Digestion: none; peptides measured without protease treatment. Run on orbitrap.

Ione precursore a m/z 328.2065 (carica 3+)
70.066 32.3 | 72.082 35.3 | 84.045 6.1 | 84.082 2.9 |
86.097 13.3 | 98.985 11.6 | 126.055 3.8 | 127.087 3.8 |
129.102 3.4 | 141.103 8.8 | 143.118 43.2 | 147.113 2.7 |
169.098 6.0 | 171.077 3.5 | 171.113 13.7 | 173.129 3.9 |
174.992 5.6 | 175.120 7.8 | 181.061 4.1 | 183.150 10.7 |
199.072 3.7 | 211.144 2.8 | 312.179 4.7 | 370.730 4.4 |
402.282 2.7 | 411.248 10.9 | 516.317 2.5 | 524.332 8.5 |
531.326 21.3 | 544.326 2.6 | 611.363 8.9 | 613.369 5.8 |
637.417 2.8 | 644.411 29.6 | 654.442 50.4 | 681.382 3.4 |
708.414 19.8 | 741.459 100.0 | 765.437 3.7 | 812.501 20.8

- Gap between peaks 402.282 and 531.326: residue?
  The separation is 129.044, consistent with glutamate (E) at residue mass 129.043.

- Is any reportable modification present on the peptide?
  Nope.

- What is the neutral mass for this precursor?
  981.598 Da, calculated as (m/z − 1.00728) × 3.

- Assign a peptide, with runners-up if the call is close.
  AVAPIERVK (99%)

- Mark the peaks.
  147.113 -> y1 | 402.282 -> y3 | 531.326 -> y4 | 644.411 -> y5 | 741.459 -> y6 | 812.501 -> y7 | 171.113 -> b2 | 129.102 -> y1-H2O | 143.118 -> a2 | 141.103 -> int(AP-CO) | 169.098 -> int(AP) | 183.150 -> int(PI-CO) | 211.144 -> int(PI) | 70.066 -> imm. P | 72.082 -> imm. V | 84.045 -> imm. E-H2O | 84.082 -> imm. K-NH3 | 86.097 -> imm. L/I
Further peaks fit a co-eluting peptide: ESGPSIVHR, charge 3, m/z 327.84; its peaks: 175.120 -> y1 | 312.179 -> y2 | 411.248 -> y3 | 524.332 -> y4 | 611.363 -> y5 | 708.414 -> y6 | 765.437 -> y7